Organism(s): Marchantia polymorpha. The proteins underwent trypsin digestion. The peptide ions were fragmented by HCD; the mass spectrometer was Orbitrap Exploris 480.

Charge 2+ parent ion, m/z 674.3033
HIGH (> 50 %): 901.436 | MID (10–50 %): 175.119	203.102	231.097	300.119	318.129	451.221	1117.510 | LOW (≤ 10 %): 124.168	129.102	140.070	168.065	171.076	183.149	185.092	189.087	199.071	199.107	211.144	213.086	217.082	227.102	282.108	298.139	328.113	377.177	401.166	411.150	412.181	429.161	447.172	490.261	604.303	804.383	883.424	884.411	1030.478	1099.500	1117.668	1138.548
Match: TESEPEANLSDR
Assignment confidence: 99%
Modifications: none; Calculated mass: 1346.5950 Da; Share of listed intensity explained: 90%; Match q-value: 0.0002; Protein's organism: Marchantia polymorpha; Termini: one end was not made by the enzyme; Order not shown by the fragments: T1-E2, E6-A7, S10-D11
Fragment annotation: [(175.119, "y1"), (377.177, "y3"), (490.261, "y4"), (604.303, "y5"), (804.383, "y7"), (901.436, "y8"), (451.221, "y8++"), (1030.478, "y9"), (1117.510, "y10"), (231.097, "b2"), (318.129, "b3"), (447.172, "b4"), (883.424, "y8-H2O"), (884.411, "y8-NH3"), (1099.500, "y10-H2O"), (213.086, "b2-H2O"), (300.119, "b3-H2O"), (429.161, "b4-H2O"), (203.102, "a2"), (189.087, "int. ES-CO"), (199.071, "int. ES-H2O"), (199.107, "int. EP-CO"), (217.082, "int. ES"), (227.102, "int. EP"), (298.139, "int. PEA"), (412.181, "int. PEAN")]